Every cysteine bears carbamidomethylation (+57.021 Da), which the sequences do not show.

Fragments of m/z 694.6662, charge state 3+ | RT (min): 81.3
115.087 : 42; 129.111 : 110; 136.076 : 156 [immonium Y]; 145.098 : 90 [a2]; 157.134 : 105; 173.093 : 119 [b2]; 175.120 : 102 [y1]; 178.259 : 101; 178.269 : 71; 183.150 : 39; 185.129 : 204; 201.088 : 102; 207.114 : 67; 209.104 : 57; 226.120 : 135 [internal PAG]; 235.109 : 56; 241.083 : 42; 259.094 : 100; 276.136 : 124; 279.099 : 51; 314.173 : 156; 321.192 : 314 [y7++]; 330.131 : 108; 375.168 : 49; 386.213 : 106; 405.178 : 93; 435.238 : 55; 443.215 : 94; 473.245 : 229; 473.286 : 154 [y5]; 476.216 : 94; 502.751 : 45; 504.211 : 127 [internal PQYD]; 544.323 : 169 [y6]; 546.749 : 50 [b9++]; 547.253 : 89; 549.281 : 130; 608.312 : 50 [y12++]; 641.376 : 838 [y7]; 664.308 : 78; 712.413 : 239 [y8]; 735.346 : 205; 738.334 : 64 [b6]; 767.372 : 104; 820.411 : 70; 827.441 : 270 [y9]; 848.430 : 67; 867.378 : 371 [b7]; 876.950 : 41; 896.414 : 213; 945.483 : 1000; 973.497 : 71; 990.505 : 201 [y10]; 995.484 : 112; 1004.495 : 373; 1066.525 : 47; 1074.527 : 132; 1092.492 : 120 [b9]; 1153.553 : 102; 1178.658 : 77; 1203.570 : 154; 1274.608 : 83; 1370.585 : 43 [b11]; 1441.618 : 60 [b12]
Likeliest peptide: TANWHQEPQYDAPAGGLAR
P(correct): 0.99
Formula: C91H132N28O29
Calculated monoisotopic mass: 2080.9715 Da
Mass error: +2.5 ppm
Share of listed intensity explained: 40%
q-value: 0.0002
Protein match: Probable metallo-oxidoreductase protein (RHE_CH01496, Q2KA37)
Location: 202-220
Species: Rhizobium etli
Observed mass: 2080.977 Da
Further peaks fit a co-eluting peptide: YASAVESAYEAAR/2 at m/z 694.33, with b2 235.109, y7 767.372, y8 896.414, y9 995.484, y10 1066.525, y11 1153.553

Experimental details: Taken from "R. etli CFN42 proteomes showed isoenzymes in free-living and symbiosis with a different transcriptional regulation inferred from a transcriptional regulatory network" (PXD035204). Sample from Rhizobium etli CFN 42. Sample details: strain: CFN42; material: bacteroids from root nodules; setting: symbiosis with Phaseolus vulgaris; time: 18 days post-inoculation. For digestion, trypsin was used. Which instrument and fragmentation? LTQ and HCD.